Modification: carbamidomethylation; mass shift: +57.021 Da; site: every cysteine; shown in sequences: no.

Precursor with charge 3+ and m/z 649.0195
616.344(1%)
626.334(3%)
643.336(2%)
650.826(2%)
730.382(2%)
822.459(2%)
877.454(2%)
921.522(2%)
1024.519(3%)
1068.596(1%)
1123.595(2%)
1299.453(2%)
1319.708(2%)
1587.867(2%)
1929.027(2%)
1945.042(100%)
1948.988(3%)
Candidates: {"ARGQNVPVVFFNKEPSR": "90%"}
Calculated monoisotopic mass: 1944.0330 Da
Bonds covered: 6 of 16
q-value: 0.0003
Protein: D-galactose/methyl-galactoside binding periplasmic protein MglB (mglB, P0AEE5)
Species: Escherichia coli
Neutral mass: 1944.037 Da
Residues the ladder does not order: A1-V6, P7-V8, K13-R17
Matched peaks:
1945.042: precursor
1024.519: y8
626.334: b6
877.454: y7
730.382: y6
822.459: b8
921.522: b9
1319.708: y11
643.336: precursor-NH3 3+
1123.595: y9
616.344: y5
1068.596: b10

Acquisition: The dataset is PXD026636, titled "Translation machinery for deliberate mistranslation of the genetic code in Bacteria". Biological source: Escherichia coli. Affinity-purified GFP-mCherry from E. coli; reduction, alkylation, trypsin and chymotrypsin digestion; nanoElute nanoLC on 15 cm C18 column, 21 min gradient; timsTOF Pro with trapped ion mobility. Recorded for this sample: material: affinity-purified GFP-mCherry reporter protein; extract: trypsin and chymotrypsin digest. Cleavage enzyme: trypsin. Instrument = timsTOF Pro.